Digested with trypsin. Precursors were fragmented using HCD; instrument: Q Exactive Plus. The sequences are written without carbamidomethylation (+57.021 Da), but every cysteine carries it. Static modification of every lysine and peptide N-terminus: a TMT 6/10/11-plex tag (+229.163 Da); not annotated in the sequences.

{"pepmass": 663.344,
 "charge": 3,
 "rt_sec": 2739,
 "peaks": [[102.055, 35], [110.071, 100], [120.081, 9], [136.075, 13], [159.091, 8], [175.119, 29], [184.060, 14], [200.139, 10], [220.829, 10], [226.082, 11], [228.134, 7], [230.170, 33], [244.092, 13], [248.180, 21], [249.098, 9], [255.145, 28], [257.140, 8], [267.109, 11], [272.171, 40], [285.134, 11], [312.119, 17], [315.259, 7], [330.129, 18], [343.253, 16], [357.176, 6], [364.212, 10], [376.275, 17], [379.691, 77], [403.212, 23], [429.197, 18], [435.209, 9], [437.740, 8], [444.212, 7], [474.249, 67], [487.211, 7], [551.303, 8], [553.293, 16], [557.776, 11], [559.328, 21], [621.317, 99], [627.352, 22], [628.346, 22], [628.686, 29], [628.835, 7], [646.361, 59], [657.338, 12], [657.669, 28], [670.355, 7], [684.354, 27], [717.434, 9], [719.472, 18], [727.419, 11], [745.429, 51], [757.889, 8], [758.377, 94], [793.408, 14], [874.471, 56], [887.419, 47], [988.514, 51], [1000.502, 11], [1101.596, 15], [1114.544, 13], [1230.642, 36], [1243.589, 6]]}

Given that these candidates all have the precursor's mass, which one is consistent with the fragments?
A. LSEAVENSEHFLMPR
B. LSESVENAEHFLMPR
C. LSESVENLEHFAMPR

Answer: C, LSESVENLEHFAMPR.

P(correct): 0.99
Fragment annotation:
110.071: immonium H
621.317: y5+
758.377: y6+
379.691: y6++
474.249: y4+
646.361: b4+
874.471: b6+
988.514: b7+
745.429: b5+
887.419: y7+
272.171: y2+
1230.642: b9+
102.055: immonium E
230.170: cleaved tag
175.119: y1+
255.145: y2-NH3+
657.669: precursor-NH3+++
684.354: b10++
403.212: y3+
628.346: b4-H2O+
559.328: b3+
343.253: b1+
1101.596: b8+
793.408: b12++
1114.544: y9+
244.092: int(EN)
657.338: precursor-H2O+++
226.082: int(EN-H2O)
267.109: int(EH)
1000.502: y8+
557.776: y9++
727.419: b5-H2O+
285.134: int(HF)
200.139: int(NL-CO)
120.081: immonium F
249.098: int(EH-H2O)
435.209: y7-H2O++
717.434: a5+
757.889: b11++
257.140: int(HF-CO)
487.211: int(HFAM)
315.259: a1+
228.134: int(NL)
444.212: y7++
357.176: int(ENL)
1243.589: y10+